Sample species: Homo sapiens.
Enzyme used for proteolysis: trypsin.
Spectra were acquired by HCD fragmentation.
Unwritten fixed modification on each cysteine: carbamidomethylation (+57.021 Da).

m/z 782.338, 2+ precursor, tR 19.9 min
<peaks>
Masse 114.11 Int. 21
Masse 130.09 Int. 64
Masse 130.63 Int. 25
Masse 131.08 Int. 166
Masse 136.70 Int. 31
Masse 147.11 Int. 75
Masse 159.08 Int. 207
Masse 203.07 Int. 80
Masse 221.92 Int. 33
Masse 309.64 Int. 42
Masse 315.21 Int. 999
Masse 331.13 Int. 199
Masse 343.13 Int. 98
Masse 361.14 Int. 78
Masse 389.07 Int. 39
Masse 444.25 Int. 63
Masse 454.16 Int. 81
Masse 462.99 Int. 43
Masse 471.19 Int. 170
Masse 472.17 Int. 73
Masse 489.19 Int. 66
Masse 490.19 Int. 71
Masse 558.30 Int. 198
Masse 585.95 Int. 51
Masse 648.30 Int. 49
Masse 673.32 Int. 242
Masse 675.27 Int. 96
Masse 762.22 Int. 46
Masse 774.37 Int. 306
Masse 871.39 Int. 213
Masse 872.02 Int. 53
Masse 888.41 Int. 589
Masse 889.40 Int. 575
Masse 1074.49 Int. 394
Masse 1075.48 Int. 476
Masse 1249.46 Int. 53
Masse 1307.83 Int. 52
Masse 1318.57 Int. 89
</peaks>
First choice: SASDQWN[Deamidated]TDNEPAK
Chance of being right: 85%
Not ruled out: SASDQ[Deamidated]WNTDNEPAK (confidence 15%)
Theoretical neutral mass: 1562.6485 Da
Stretches of unproven order: S1-A2, P12-A13
Peaks accounted for, taking the likeliest candidate:
<peaks>
Masse 114.11 Int. 21 <none>
Masse 130.09 Int. 64 <y1-NH3>
Masse 130.63 Int. 25 <none>
Masse 131.08 Int. 166 <a2>
Masse 136.70 Int. 31 <none>
Masse 147.11 Int. 75 <y1>
Masse 159.08 Int. 207 <b2>
Masse 203.07 Int. 80 <int(SD)>
Masse 221.92 Int. 33 <none>
Masse 309.64 Int. 42 <none>
Masse 315.21 Int. 999 <y3>
Masse 331.13 Int. 199 <int(SDQ)>
Masse 343.13 Int. 98 <b4-H2O>
Masse 361.14 Int. 78 <b4>
Masse 389.07 Int. 39 <none>
Masse 444.25 Int. 63 <y4>
Masse 454.16 Int. 81 <none>
Masse 462.99 Int. 43 <none>
Masse 471.19 Int. 170 <b5-H2O>
Masse 472.17 Int. 73 <b5-NH3>
Masse 489.19 Int. 66 <b5>
Masse 490.19 Int. 71 <none>
Masse 558.30 Int. 198 <y5>
Masse 585.95 Int. 51 <none>
Masse 648.30 Int. 49 <none>
Masse 673.32 Int. 242 <y6>
Masse 675.27 Int. 96 <b6>
Masse 762.22 Int. 46 <none>
Masse 774.37 Int. 306 <y7>
Masse 871.39 Int. 213 <y8-H2O>
Masse 872.02 Int. 53 <none>
Masse 888.41 Int. 589 <none>
Masse 889.40 Int. 575 <y8>
Masse 1074.49 Int. 394 <none>
Masse 1075.48 Int. 476 <y9>
Masse 1249.46 Int. 53 <b11>
Masse 1307.83 Int. 52 <none>
Masse 1318.57 Int. 89 <y11>
</peaks>